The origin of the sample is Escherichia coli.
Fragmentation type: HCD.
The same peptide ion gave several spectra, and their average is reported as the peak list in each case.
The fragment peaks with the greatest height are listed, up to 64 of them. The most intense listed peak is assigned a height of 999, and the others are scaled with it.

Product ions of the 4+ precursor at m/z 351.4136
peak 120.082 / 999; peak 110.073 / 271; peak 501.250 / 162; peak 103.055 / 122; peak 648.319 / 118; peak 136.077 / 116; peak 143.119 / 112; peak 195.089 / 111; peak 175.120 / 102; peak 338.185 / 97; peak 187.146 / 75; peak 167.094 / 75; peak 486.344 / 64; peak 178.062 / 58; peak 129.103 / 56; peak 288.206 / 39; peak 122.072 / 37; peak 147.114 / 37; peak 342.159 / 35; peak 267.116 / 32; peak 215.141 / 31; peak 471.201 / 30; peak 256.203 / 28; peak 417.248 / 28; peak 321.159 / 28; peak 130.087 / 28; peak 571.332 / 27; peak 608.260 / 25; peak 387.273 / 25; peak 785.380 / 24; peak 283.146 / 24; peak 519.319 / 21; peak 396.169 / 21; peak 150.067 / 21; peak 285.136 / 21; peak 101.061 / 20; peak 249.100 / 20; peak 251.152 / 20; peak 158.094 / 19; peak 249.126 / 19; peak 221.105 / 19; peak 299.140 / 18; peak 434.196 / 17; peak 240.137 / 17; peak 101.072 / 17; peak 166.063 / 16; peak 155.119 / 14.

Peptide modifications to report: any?
Modifications to report: none.

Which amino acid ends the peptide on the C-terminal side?
Arginine [R].

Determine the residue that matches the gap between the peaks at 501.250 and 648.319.
The residue matching the gap of 147.069 is phenylalanine (F), residue mass 147.068.

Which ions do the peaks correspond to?
175.120	y(1)
338.185	y(2)
501.250	y(3)
648.319	y(4)
785.380	y(5)
342.159	b(3)
158.094	y(1)-NH3
321.159	y(2)-NH3
167.094	GH-CO internal
195.089	GH internal
249.100	EH-H2O internal
267.116	EH internal
285.136	HF internal
471.201	GHFE internal
110.073	immonium H
120.082	immonium F
136.077	immonium Y

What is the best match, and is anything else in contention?
FGHFEHFYYR - confident

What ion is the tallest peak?
m/z 120.082 is identified as immonium F, representing the immonium ion of phenylalanine.

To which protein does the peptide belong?
Protein nucleotidyltransferase SelO (selO, P77649), residues 178 to 187.